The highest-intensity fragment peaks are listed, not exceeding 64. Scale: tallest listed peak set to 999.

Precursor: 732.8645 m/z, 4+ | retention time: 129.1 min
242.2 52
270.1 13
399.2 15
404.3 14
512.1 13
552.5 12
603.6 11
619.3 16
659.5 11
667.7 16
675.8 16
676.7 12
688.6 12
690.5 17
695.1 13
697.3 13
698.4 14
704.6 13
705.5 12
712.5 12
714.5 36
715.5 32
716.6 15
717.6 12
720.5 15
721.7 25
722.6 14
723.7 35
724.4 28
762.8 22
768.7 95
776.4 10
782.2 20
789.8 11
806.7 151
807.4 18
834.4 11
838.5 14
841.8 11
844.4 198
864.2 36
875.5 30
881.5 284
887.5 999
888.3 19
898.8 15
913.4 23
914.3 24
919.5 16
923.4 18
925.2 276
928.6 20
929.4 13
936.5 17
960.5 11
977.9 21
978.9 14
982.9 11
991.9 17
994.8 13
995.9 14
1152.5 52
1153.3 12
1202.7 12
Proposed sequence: (cam)-VLEINPNHEVFQTLQDAFEQDKEK (prob. 85%); alternatively anything else (prob. 15%)
Calculated monoisotopic mass: 2927.4301 Da; Intensity explained: 72%; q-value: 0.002; Neutral mass: 2927.429 Da
Annotation: y14²⁺ (864.2), y15²⁺ (913.4), y16²⁺ (977.9), y19²⁺ (1152.5), y19³⁺ (768.7), y20³⁺ (806.7), y21³⁺ (844.4), y22³⁺ (887.5), y23³⁺ (925.2), a2 (242.2), y22-H2O³⁺ or y22-NH3³⁺ (881.5)

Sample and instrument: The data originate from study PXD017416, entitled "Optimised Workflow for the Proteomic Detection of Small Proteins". The specimen is from Bacillus subtilis subsp. subtilis str. 168. The sample: strain: 168 trp+; material: cells; extract: trypsin digest; method: LTQ Orbitrap Elite, CID. Proteins were cut into peptides with trypsin. How were the ions fragmented? By CID. Low-resolution MS/MS; allow 0.5 m/z on fragment masses.